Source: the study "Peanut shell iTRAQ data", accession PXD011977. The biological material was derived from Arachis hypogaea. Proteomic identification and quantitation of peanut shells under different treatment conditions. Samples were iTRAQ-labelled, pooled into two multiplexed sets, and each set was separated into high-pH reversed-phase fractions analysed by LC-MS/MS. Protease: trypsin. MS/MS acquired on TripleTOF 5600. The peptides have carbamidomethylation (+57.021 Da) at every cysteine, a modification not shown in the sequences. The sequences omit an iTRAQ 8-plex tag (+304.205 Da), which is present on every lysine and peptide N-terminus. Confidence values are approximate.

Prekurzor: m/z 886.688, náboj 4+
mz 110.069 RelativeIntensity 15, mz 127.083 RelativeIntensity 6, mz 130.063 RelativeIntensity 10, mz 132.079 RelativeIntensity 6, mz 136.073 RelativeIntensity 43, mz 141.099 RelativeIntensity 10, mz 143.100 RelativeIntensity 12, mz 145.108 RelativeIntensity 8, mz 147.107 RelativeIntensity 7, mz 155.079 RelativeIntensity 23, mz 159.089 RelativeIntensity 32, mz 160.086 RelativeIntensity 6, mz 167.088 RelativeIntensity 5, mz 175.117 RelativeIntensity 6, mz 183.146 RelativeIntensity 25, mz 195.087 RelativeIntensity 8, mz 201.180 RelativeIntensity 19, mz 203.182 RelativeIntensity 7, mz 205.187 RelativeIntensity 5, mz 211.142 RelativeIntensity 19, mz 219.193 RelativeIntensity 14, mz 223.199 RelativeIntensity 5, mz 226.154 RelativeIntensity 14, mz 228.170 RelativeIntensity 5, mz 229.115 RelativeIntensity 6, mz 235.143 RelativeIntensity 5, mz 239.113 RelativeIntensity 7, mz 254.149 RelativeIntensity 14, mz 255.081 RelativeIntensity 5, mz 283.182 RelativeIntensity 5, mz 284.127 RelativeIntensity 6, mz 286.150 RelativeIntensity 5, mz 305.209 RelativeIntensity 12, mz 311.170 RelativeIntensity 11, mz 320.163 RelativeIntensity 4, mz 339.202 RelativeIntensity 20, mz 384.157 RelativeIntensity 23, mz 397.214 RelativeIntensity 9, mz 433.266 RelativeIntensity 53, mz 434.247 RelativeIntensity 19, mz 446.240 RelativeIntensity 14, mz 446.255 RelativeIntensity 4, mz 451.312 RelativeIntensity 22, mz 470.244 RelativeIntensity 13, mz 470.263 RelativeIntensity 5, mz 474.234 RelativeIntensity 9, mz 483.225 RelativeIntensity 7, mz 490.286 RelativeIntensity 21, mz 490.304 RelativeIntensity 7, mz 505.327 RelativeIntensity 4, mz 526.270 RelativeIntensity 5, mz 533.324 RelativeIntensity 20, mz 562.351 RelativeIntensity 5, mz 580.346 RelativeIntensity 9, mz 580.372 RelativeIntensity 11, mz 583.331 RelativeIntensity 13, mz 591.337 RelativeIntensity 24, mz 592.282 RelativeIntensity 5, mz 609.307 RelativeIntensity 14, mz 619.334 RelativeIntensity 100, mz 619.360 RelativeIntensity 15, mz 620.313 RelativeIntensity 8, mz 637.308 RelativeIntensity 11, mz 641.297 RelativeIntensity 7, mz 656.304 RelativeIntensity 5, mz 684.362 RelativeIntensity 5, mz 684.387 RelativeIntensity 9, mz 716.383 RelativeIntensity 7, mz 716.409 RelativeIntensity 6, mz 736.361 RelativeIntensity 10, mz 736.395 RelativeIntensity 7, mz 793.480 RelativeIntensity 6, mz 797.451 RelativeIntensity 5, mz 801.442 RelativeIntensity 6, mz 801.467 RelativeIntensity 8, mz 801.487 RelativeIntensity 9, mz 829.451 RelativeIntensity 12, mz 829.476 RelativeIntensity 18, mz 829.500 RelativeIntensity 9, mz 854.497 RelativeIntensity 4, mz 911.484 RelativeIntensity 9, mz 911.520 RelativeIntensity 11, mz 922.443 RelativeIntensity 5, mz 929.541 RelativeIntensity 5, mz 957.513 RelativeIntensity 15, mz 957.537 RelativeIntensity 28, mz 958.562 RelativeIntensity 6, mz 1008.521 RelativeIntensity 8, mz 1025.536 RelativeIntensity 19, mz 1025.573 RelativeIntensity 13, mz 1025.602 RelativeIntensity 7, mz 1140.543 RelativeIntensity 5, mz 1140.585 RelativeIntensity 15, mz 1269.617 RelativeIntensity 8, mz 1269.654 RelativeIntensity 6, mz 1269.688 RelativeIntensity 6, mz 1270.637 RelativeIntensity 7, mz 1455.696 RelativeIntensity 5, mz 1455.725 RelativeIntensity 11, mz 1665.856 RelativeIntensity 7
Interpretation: QGEPLQPGVGYYVWPLWEDNGGLTLGHTR
Est. probability: 0.99
Close rivals: -
Molecular formula: C156[13C]7H239N42[15N]O46 | Intensity explained: 45% | Backbone bonds with an ion: 18 of 28 | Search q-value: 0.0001 | Residues the ladder does not order: P7-W14, P15-L16, G26-T28
Peak labels: 619.334 = b3, 433.266 = b1, 136.073 = immonium Y, 957.537 = b6, 591.337 = a3, 384.157 = internal-GYY, 490.286 = b2, 339.202 = internal-PLQ, 1025.536 = y10, 829.476 = b5, 1140.585 = y11, 110.069 = immonium H, 254.149 = internal-PGV, 583.331 = y5, 470.244 = y4, 311.170 = internal-PGVG, 911.520 = y9, 474.234 = internal-PGVGY, 684.387 = y6, 1269.617 = y12, 1008.521 = y10-NH3, 716.383 = b4, 483.225 = internal-VGYY, 1665.856 = y15, 641.297 = internal-PLWED, 175.117 = y1, 1455.696 = y13, 929.541 = a6, 797.451 = y7, 320.163 = internal-VGY, 854.497 = y8